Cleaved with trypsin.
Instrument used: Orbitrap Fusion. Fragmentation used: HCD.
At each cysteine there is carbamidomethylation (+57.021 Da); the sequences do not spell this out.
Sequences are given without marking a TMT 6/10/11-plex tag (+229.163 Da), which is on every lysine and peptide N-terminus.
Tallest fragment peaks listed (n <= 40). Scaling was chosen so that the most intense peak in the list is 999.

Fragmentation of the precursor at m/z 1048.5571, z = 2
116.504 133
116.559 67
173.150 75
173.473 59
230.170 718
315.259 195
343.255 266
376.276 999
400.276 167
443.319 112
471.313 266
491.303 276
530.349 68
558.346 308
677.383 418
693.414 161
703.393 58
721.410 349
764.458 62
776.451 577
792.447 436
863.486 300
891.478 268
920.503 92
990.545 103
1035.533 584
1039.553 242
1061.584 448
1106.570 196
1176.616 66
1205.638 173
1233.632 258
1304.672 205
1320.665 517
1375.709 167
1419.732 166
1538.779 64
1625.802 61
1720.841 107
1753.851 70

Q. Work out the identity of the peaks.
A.
376.276 y1 +K
491.303 y2 +D
677.383 y3 +W
776.451 y4 +V
891.478 y5 +D
990.545 y6 +V
1061.584 y7 +A
1176.616 y8 +D
1233.632 y9 +G
1304.672 y10 +A
1375.709 y11 +A
1538.779 y12 +Y
1625.802 y13 +S
1753.851 y15 +GA
343.255 b1 +L
400.276 b2 +G
471.313 b3 +A
558.346 b4 +S
721.410 b5 +Y
792.447 b6 +A
863.486 b7 +A
920.503 b8 +G
1035.533 b9 +D
1106.570 b10 +A
1205.638 b11 +V
1320.665 b12 +D
1419.732 b13 +V
1720.841 b15 +WD
703.393 b5-H2O
315.259 a1
443.319 a3
530.349 a4
693.414 a5
1039.553 precursor-H2O++
230.170 tag ion

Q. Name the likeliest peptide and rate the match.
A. LGASYAAGDAVDVWDK, 0.99